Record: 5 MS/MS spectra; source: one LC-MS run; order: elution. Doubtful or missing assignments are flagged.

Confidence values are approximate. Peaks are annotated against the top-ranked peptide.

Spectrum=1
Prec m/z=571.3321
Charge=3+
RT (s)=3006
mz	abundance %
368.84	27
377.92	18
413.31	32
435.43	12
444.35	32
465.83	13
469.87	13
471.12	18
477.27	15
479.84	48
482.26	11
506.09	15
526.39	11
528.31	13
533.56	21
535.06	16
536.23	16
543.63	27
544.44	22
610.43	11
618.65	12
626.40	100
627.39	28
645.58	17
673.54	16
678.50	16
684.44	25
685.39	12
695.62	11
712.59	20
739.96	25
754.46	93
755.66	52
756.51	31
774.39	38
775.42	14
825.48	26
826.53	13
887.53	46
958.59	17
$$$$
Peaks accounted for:
- y5, 626.40
- y6 +Q, 754.46
- y6^2, 377.92
- y7 +A, 825.48
- y7^2, 413.31
- y8^2 +L, 469.87
- y9^2 +L, 526.39
- y11^2 +PS, 618.65
- b4, 477.27
- b7 +PSL, 774.39
- b8 +L, 887.53
- b8^2, 444.35
- b9 +A, 958.59
- b9^2, 479.84
- y12-18^2, 673.54
- b8-18^2, 435.43
- y5 iso1, 627.39
- b7 iso1, 775.42
- y7 iso1, 826.53
Top hit: SNFKPSLLAQKIE(-h2o)VR [likely]
Precursor neutral mass: 1710.974 Da

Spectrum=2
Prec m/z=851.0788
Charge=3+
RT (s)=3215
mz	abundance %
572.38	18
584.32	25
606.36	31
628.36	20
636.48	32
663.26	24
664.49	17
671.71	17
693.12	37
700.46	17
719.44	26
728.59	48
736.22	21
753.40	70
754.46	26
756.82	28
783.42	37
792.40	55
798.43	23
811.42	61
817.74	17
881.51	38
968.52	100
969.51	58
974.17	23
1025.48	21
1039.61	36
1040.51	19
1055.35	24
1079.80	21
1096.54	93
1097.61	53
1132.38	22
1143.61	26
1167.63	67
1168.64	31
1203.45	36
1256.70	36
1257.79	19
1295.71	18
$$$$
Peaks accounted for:
- y6, 606.36
- y7 +F, 753.40
- y8 +Q, 881.51
- y9 +S, 968.52
- y10 +A, 1039.61
- y11 +G, 1096.54
- y12^2 +A, 584.32
- y13 +Q, 1295.71
- y20^2, 1055.35
- b10, 1143.61
- b10^2, 572.38
- b11 +L, 1256.70
- b12^2 +Q, 693.12
- b13^2 +A, 728.59
- b14^2 +G, 756.82
- b15^2 +A, 792.40
- b21^2, 1132.38
- b23^2 +AA, 1203.45
- b7-18, 811.42
- b13-18^2, 719.44
- b15-18^2, 783.42
- b20-18^2, 1079.80
- y12 or b22^2, 1167.63
- y7 iso1, 754.46
- y9 iso1, 969.51
- y10 iso1, 1040.51
- y11 iso1, 1097.61
- b11 iso1, 1257.79
Top hit: LSELDDRAD(cam)ALQAGASQFETSAAK [unlikely]; or LSELDD(cam)RADALQAGASQFETSAAK [unlikely]; or LSELD(cam)DRADALQAGASQFETSAAK [unlikely]; or LSE(cam)LDDRADALQAGASQFETSAAK [unlikely]
Precursor neutral mass: 2550.215 Da

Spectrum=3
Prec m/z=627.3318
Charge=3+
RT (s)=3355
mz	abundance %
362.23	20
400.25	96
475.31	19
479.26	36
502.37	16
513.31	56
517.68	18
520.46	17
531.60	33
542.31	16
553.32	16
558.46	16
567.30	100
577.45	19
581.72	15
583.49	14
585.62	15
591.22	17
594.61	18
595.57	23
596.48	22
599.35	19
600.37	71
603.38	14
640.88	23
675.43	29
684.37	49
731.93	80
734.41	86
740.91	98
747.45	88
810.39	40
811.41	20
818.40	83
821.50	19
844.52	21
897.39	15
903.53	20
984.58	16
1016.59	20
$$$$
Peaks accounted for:
- y3 +PQR, 400.25
- y4 +L, 513.31
- y5 +S, 600.37
- y6 +F, 747.45
- y7 +A, 818.40
- y9^2 +C(pam)I, 553.32
- y10^2 +G, 581.72
- y15^2, 821.50
- b9^2, 475.31
- b10^2 +I, 531.60
- b11^2 +A, 567.30
- b12^2 +F, 640.88
- b13^2 +S, 684.37
- b14^2 +L, 740.91
- b6-18, 603.38
- b11-18^2, 558.46
- b13-18^2, 675.43
- b14-18^2, 731.93
- b16-18^2, 844.52
Top hit: THPSVVPGC(pam)IAFSLPQR [likely]
Precursor neutral mass: 1878.974 Da

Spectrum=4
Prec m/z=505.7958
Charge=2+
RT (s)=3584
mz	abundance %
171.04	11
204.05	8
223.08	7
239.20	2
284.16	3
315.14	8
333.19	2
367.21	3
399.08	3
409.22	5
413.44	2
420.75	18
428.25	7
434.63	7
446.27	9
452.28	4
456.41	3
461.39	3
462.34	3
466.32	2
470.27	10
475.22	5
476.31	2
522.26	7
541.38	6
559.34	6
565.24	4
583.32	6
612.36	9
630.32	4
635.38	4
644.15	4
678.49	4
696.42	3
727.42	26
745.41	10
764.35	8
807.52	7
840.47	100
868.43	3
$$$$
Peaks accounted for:
- y2 +GK, 204.05
- y3 +E(-h2o), 315.14
- y4 +L, 428.25
- y5 +L, 541.38
- y6 +A, 612.36
- y7 +D, 727.42
- y8 +L, 840.47
- y8^2, 420.75
- b2 +AV, 171.04
- b3 +L, 284.16
- b4 +D, 399.08
- b5 +A, 470.27
- b6 +L, 583.32
- b7 +L, 696.42
- b8 +E(-h2o), 807.52
- b5-18, 452.28
- b6-18, 565.24
- b7-18, 678.49
Top hit: AVLDALLE(-h2o)GK [likely]; or AVLD(-h2o)ALLEGK [unlikely]
Precursor neutral mass: 1009.577 Da

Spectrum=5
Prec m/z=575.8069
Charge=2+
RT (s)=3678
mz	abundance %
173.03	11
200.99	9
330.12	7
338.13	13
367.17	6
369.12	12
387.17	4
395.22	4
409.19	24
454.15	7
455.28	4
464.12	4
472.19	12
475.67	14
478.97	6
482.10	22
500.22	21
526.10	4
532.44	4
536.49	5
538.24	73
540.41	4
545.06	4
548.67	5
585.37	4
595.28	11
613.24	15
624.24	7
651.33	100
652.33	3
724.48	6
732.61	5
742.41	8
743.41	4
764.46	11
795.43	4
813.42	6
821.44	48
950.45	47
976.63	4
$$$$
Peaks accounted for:
- y2 +YR, 338.13
- y3 +A, 409.19
- y4 +E, 538.24
- y5 +I, 651.33
- y6 +L, 764.46
- y7 +G, 821.44
- y8 +E, 950.45
- y8^2, 475.67
- y9^2 +L, 532.44
- b2 +SL, 200.99
- b3 +E, 330.12
- b4 +G, 387.17
- b5 +L, 500.22
- b6 +I, 613.24
- b7 +E, 742.41
- b8 +A, 813.42
- b4-18, 369.12
- b5-18, 482.10
- b6-18, 595.28
- b7-18, 724.48
- b8-18, 795.43
- a2, 173.03
- a5, 472.19
- a6, 585.37
- y5 iso1, 652.33
- b7 iso1, 743.41
Top hit: SLEGLIEAYR [confident]
Modified residues: none | Bonds covered: 8 of 9 | Precursor neutral mass: 1149.599 Da

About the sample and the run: Species listed for the study: Mus musculus and Rattus norvegicus. The sample: material: brain membrane fraction; treatment: affinity purification with anti-CAC1A; method: Orbitrap Elite, CID top10. Digestion: trypsin. Which fragmentation method? CID. Fragment masses are of low resolution, good to about 0.5 m/z.